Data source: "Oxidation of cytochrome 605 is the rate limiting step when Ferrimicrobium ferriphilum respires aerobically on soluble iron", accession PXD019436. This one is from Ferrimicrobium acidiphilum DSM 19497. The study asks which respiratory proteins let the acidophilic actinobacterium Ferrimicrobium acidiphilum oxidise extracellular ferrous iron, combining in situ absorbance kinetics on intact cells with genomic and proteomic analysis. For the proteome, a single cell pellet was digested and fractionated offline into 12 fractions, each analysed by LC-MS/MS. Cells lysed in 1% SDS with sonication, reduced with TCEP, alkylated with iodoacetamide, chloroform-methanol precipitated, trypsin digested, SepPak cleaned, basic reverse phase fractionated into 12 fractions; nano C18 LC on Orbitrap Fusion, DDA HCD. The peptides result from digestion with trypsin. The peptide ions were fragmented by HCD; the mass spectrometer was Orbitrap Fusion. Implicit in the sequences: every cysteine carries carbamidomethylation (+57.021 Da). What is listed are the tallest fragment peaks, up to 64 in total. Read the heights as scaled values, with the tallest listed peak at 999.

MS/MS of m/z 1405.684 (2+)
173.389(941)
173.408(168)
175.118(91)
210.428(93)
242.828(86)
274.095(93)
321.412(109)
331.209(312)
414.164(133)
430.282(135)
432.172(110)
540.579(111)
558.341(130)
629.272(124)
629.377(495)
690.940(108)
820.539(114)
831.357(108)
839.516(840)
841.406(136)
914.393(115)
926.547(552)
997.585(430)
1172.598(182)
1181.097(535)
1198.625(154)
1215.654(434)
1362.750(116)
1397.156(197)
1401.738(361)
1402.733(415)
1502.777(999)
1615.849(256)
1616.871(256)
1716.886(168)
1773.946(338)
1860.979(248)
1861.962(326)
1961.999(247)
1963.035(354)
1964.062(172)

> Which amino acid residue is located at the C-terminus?
Arginine, symbol R.

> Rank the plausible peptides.
SSSTSPSGSATSGTITWW[Dioxidation]ASPIAQVGVR, probability 0.90

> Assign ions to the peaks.
y(1) 175.118; y(3) 331.209; y(4) 430.282; b(5)-18 432.172; y(5) 558.341; y(6) 629.377; b(10)-18 831.357; y(8) 839.516; y(9) 926.547; y(10) 997.585; y(23)-17^2 1172.598; y(23)^2 1181.097; y(11)-17 1198.625; y(11) 1215.654; precursor-17^2 1397.156; y(12) 1401.738; y(12) isotope 1402.733; y(13) 1502.777; y(14) 1615.849; y(15) 1716.886; y(16) 1773.946; y(17) 1860.979; y(18) 1961.999

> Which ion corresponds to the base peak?
You are looking at y(13) at m/z 1502.777, which corresponds to the last 13 residues (TWWASPIAQVGVR), charge 1+.

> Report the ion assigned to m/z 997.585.
m/z 997.585: y(10), the last 10 residues (ASPIAQVGVR), charge 1+.

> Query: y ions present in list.
y1, y3, y4, y5, y6, y8, y9, y10, y11, y12, y13, y14, y15, y16, y17, y18 and y23.